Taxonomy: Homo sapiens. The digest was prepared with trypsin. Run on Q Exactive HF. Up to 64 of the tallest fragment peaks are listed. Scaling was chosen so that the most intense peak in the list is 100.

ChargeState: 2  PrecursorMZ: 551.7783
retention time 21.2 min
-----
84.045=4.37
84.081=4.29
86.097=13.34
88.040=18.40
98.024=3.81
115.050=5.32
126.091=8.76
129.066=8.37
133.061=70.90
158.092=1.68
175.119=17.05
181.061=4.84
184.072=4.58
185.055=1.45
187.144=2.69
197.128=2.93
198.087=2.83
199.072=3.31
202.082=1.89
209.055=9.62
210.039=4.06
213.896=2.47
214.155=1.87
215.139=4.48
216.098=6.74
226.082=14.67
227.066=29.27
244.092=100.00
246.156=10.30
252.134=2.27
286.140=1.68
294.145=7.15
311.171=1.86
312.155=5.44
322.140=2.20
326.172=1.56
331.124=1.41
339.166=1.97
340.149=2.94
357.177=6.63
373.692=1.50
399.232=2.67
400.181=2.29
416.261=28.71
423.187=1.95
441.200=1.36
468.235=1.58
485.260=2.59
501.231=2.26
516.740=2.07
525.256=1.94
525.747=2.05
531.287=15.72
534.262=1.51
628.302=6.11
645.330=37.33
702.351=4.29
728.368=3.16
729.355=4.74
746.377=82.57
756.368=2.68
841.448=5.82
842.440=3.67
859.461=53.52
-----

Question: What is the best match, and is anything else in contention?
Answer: DQLTNDK[+42.0106]AR
Assignment confidence: 99%
Alternatives: none found

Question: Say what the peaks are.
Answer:
| m/z | ion |
|---|---|
| 175.12 | y1 |
| 246.16 | y2 |
| 416.26 | y3 |
| 531.29 | y4 |
| 645.33 | y5 |
| 746.38 | y6 |
| 373.69 | y6^2+ |
| 859.46 | y7 |
| 244.09 | b2 |
| 357.18 | b3 |
| 158.09 | y1-NH3 |
| 399.23 | y3-NH3 |
| 628.30 | y5-NH3 |
| 728.37 | y6-H2O |
| 729.36 | y6-NH3 |
| 841.45 | y7-H2O |
| 842.44 | y7-NH3 |
| 485.26 | y8-H2O^2+ |
| 226.08 | b2-H2O |
| 227.07 | b2-NH3 |
| 339.17 | b3-H2O |
| 340.15 | b3-NH3 |
| 441.20 | b4-NH3 |
| 88.04 | a1 |
| 216.10 | a2 |
| 187.14 | internal LT-CO |
| 197.13 | internal LT-H2O |
| 215.14 | internal LT |
| 286.14 | internal DK[+42.0106] |
| 331.12 | internal TND |
| 400.18 | internal NDK[+42.0106] |
| 501.23 | internal TNDK[+42.0106] |
| 84.05 | immonium Q-NH3 |
| 86.10 | immonium L/I |
| 126.09 | immonium K(ac)-NH3 |

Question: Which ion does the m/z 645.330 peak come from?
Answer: The peak at m/z 645.330 belongs to y5, i.e. the last 5 residues (NDKAR), charge 1+.